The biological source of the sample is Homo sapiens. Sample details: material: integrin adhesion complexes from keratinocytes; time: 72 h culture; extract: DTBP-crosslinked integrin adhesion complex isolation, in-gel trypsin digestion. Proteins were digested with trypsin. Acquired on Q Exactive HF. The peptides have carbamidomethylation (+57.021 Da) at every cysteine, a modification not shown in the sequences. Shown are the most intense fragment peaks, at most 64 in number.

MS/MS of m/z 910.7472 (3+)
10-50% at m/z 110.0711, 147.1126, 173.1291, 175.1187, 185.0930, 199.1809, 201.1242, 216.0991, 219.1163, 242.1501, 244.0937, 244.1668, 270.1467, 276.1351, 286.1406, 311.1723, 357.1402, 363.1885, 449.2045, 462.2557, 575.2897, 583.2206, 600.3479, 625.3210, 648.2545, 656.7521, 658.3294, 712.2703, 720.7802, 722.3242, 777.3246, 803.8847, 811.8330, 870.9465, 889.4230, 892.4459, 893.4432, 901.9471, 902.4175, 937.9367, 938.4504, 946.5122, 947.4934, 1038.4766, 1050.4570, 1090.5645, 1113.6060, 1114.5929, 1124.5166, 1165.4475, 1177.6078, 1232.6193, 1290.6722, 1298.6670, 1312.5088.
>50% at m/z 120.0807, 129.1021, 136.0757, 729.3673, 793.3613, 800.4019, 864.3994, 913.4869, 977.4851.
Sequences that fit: {"NEM[Oxidation]NCKEDQFQLSLLAAM[Oxidation]GNTQR": 0.99}
Modified residues: oxidation on M3 and oxidation on M18
Formula: C110H180N34O41S3
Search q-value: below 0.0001
Protein: Coatomer subunit beta (COPB1, P53618)
Organism: Homo sapiens
Fragment assignments: 120.0807 Imm-F | 173.1291 int(LS-CO) | 175.1187 y1 | 201.1242 int(LS) | 216.0991 a2 | 242.1501 int(QL) | 244.0937 b2 | 276.1351 int(QF) | 575.2897 y5 | 583.2206 b9++ | 656.7521 b10++ | 658.3294 y6-CH4SO | 712.2703 b11-NH3++ | 720.7802 b11++ | 722.3242 y6 | 729.3673 y7-CH4SO | 777.3246 b12++ | 793.3613 y7 | 800.4019 y8-CH4SO | 811.8330 b13-H2O++ | 864.3994 y8 | 913.4869 y9-CH4SO | 977.4851 y9 | 1090.5645 y10 | 1113.6060 y11-CH4SO | 1177.6078 y11 | 1290.6722 y12 | 1312.5088 b10